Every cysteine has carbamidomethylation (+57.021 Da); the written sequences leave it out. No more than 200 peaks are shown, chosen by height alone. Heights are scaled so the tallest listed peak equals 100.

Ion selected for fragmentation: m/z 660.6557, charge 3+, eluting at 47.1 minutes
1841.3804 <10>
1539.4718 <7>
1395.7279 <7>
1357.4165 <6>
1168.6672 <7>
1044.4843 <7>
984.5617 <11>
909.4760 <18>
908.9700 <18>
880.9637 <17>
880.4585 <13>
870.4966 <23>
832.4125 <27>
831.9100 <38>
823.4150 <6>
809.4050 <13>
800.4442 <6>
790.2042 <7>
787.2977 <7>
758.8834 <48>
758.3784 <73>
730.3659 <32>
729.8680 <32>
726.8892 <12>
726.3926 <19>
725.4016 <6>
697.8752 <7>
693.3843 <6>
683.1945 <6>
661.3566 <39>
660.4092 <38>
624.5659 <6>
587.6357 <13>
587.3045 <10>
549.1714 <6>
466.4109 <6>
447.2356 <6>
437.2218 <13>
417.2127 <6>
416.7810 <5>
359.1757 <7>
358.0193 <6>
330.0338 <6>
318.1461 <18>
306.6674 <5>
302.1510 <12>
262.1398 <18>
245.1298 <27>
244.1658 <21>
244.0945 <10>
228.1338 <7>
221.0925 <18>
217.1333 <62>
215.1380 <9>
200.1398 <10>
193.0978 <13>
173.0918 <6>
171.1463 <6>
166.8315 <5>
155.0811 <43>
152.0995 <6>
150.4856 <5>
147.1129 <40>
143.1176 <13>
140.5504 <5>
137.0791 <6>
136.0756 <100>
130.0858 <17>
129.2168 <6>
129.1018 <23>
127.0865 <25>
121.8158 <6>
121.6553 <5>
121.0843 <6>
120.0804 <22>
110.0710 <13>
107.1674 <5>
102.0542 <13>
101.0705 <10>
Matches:
1. YGPFGPEM[Oxidation]TNPLREIDK [confident, 99%]
Molecular formula: C88H134N22O28S; Theoretical neutral mass: 1978.9459 Da; Matched intensity: 56%; From protein: Autotaxin (ENPP2, Q13822); Protein's organism: Homo sapiens; Precursor neutral mass: 1978.945 Da
Matched peaks: 147.1129 is y1+, 262.1398 is y2+, 729.8680 is y12++, 758.3784 is y13++, 831.9100 is y14++, 221.0925 is b2+, 318.1461 is b3+, 129.1018 is y1-H2O+, 130.0858 is y1-NH3+, 193.0978 is a2+, 127.0865 is internal GP-CO, 155.0811 is internal GP, 217.1333 is internal PF-CO, 245.1298 is internal PF, 302.1510 is internal GPF, 102.0542 is imm E, 120.0804 is imm F, 136.0756 is imm Y, 121.0843 is imm F isotope, 137.0791 is imm Y isotope, 730.3659 is y12++ isotope, 758.8834 is y13++ isotope, 832.4125 is y14++ isotope

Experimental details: Origin (species): Homo sapiens. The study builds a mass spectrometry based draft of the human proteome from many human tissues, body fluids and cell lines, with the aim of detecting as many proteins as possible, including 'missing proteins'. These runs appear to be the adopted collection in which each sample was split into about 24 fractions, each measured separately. The protein sample was treated with trypsin for digestion. MS/MS fragmentation: HCD.